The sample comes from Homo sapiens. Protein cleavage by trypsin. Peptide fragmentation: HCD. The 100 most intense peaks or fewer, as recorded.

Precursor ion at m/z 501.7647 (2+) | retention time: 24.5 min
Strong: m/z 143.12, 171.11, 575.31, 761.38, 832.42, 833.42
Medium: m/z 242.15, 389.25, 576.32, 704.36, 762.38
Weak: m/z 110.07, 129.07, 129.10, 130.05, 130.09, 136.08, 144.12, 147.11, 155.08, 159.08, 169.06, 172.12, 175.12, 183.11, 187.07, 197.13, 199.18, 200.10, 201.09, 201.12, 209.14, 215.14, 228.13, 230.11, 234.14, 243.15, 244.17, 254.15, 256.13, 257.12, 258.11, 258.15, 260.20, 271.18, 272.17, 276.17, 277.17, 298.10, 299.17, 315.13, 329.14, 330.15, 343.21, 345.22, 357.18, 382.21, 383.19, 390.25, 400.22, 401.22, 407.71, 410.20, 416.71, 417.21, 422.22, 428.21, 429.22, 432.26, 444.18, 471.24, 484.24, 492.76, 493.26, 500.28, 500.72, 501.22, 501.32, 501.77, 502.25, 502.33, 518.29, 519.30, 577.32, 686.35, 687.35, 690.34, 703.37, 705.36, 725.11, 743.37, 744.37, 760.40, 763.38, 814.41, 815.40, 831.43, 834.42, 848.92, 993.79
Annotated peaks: y1 (175.12), y2 (276.17), y3 (389.25), y4 (518.29), y5 (575.31), y6 (704.36), y7 (761.38), y8 (832.42), y8++ (416.71), b2 (171.11), b3 (242.15), b4 (299.17), b5 (428.21), y4-H2O (500.28), y6-H2O (686.35), y7-H2O (743.37), y8-H2O (814.41), y8-NH3 (815.40), y8-H2O++ (407.71), b5-H2O (410.20), a2 (143.12), a4 (271.18), a5 (400.22), int(AG) (129.07), int(GQ[+0.9840]-CO) (159.08), int(GQ[+0.9840]) (187.07), int(LT-H2O) (197.13), int(LT) (215.14), int(VAG) (228.13), int(AGQ[+0.9840]) (258.11), int(AGQ[+0.9840]G) (315.13), int(VAGQ[+0.9840]) (357.18), a2 isotope (144.12), b2 isotope (172.12), b3 isotope (243.15), y2 isotope (277.17), y3 isotope (390.25), a5 isotope (401.22), y8++ isotope (417.21), b5 isotope (429.22), y4 isotope (519.30), y5 isotope (576.32), y5 2nd isotope (577.32), y6-H2O isotope (687.35), y6 isotope (705.36), y7 isotope (762.38), y7 2nd isotope (763.38), y8 isotope (833.42), y8 2nd isotope (834.42)
Rank 1: AVAGQ[+0.9840]GELTR
ID confidence: 0.99
Alternative assignments: none
Modifications: deamidation on Q5 | Calculated monoisotopic mass: 1001.5142 Da | Intensity explained: 90% | From protein: Cingulin (CGN, Q9P2M7) | Protein positions: 357-366 | Measured neutral mass: 1001.515 Da | Residues whose order the peaks leave open: A1-V2